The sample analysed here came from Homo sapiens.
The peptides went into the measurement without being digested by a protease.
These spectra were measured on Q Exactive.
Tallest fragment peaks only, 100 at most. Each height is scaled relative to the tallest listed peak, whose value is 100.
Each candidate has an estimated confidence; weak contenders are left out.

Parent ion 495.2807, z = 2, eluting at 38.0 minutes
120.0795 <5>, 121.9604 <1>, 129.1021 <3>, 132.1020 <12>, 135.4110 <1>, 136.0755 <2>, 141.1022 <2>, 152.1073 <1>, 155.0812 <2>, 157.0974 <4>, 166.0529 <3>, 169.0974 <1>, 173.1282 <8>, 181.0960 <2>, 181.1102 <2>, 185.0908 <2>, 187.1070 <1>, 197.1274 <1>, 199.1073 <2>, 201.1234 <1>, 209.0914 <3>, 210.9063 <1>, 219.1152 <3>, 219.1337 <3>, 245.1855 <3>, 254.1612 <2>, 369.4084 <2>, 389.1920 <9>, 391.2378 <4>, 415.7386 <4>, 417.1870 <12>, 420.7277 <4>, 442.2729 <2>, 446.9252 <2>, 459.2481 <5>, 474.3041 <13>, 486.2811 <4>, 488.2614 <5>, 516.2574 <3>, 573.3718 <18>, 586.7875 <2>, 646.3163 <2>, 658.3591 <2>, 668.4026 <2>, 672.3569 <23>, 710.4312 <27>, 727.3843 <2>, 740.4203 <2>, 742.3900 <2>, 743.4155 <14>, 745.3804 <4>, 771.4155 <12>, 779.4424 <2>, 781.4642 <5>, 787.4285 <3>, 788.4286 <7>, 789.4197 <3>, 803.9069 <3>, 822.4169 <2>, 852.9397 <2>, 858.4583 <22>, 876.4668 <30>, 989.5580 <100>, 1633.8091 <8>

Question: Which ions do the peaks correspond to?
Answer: 132.1020: y1 | 219.1337: y2 | 474.3041: y4 | 573.3718: y5 | 710.4312: y6 | 781.4642: y7 | 391.2378: y7++ | 209.0914: b2 | 417.1870: b4 | 516.2574: b5 | 672.3569: b6 | 858.4583: b8 | 201.1234: y2-H2O | 420.7277: b8-H2O++ | 181.0960: a2 | 389.1920: a4 | 488.2614: a5 | 989.5580: precursor

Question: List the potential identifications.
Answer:
#1 [Gln->pyro-Glu]-QPAHVRVSI (confidence 99%)